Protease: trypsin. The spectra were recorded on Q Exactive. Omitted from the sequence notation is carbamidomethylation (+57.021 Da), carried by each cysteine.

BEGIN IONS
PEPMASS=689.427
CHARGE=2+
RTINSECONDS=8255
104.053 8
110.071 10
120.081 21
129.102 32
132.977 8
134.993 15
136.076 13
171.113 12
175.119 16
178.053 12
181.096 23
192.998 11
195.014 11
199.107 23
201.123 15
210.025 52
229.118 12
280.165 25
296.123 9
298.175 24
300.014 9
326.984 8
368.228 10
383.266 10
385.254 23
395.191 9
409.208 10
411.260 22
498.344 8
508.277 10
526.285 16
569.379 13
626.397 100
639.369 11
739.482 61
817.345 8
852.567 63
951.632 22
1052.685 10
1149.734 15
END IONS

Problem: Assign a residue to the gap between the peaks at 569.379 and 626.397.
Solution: The interval measures 57.018 and matches glycine (G), residue mass 57.021.

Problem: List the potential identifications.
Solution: {"IDPTVLLGALPLR": "very strong"}

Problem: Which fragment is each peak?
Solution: 171.113 internal-LG | 175.119 y1 | 181.096 internal-PT-18 | 199.107 internal-PT | 201.123 a2 | 229.118 b2 | 298.175 a3 | 368.228 y3-17 | 383.266 internal-VLLG | 385.254 y3 | 409.208 b4-18 | 411.260 internal-PTVL | 498.344 y4 | 508.277 b5-18 | 526.285 b5 | 569.379 y5 | 626.397 y6 | 639.369 b6 | 739.482 y7 | 852.567 y8 | 951.632 y9 | 1052.685 y10 | 1149.734 y11

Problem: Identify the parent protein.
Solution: Phosphatidylglycerophosphatase and protein-tyrosine phosphatase 1 (PTPMT1, Q8WUK0, Homo sapiens), residues 41 to 53.